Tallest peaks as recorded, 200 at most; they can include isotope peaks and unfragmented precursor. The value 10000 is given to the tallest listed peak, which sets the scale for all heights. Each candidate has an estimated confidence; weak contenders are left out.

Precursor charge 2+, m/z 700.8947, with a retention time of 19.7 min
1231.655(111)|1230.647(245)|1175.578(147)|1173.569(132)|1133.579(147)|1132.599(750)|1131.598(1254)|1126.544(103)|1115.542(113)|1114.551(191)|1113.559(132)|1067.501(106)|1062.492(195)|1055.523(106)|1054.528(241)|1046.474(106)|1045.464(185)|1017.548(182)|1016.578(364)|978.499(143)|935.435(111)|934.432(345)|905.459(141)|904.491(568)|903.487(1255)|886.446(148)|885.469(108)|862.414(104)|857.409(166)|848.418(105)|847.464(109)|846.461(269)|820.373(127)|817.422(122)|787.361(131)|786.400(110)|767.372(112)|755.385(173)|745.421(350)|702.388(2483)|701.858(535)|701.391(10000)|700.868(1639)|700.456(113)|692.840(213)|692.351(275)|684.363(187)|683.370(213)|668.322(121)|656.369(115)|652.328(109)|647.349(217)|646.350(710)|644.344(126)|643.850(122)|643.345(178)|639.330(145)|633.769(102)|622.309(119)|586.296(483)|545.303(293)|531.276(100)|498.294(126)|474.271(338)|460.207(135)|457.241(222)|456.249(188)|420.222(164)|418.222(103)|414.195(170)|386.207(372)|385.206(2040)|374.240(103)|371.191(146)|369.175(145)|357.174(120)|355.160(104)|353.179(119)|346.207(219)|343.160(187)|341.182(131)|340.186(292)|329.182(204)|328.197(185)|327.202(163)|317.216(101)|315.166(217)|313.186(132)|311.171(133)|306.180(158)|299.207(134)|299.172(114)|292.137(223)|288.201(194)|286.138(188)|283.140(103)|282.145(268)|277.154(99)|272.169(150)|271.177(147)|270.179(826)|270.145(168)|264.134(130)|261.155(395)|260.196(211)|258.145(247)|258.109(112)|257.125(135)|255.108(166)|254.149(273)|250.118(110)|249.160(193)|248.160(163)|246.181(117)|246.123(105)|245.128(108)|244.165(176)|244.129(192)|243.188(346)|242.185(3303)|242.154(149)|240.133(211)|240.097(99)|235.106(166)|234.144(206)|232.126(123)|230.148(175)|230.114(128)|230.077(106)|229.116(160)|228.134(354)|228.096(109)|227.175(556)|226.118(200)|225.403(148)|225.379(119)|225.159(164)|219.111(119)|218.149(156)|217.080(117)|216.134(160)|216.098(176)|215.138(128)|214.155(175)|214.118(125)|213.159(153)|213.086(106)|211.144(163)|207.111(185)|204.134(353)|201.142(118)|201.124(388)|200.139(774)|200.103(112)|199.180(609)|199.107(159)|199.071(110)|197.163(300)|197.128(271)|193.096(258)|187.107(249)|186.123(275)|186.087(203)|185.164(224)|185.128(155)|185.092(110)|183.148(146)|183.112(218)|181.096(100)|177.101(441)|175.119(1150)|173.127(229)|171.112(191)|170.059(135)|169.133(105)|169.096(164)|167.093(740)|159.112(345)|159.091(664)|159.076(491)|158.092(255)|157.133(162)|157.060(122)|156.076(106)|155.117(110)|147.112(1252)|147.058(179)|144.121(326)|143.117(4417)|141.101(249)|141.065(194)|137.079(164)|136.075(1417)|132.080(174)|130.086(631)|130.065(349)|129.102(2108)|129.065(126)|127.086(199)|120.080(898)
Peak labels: 147.11 -> y1 | 218.15 -> y2 | 346.21 -> y3 | 474.27 -> y4 | 545.30 -> y5 | 646.35 -> y6 | 745.42 -> y7 | 846.46 -> y8 | 903.49 -> y9 | 1016.58 -> y10 | 1131.60 -> y11 | 171.11 -> b1 | 270.18 -> b2 | 385.21 -> b3 | 498.29 -> b4 | 129.10 -> y1-18 | 130.09 -> y1-17 | 200.14 -> y2-18 | 201.12 -> y2-17 | 328.20 -> y3-18 | 329.18 -> y3-17 | 457.24 -> y4-17 | 315.17 -> y6-17^2 | 885.47 -> y9-18 | 143.12 -> a1 | 242.19 -> a2 | 141.07 -> GT-18 internal | 159.08 -> GT internal | 200.10 -> AQ internal | 229.12 -> DI internal | 240.13 -> GTV-18 internal | 257.13 -> QQ internal | 258.15 -> GTV internal | 286.14 -> DIG internal | 144.12 -> a1+i | 201.14 -> y2-18+i | 243.19 -> a2+i | 386.21 -> b3+i | 647.35 -> y6+i | 847.46 -> y8+i | 904.49 -> y9+i | 1132.60 -> y11+i
Interpretation: [Carbamidomethyl]-LVDIGTVTAQQAK, probability 0.90
Calculated monoisotopic mass: 1399.7671 Da
Precursor mass error: +5.5 ppm
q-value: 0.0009
Measured neutral mass: 1399.775 Da

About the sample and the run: The sample under study is from Arabidopsis thaliana. The sample: material: anthers; time: flower stage 12-15; extract: immunoprecipitate. The enzyme used for digestion was trypsin. These are HCD spectra acquired on LTQ.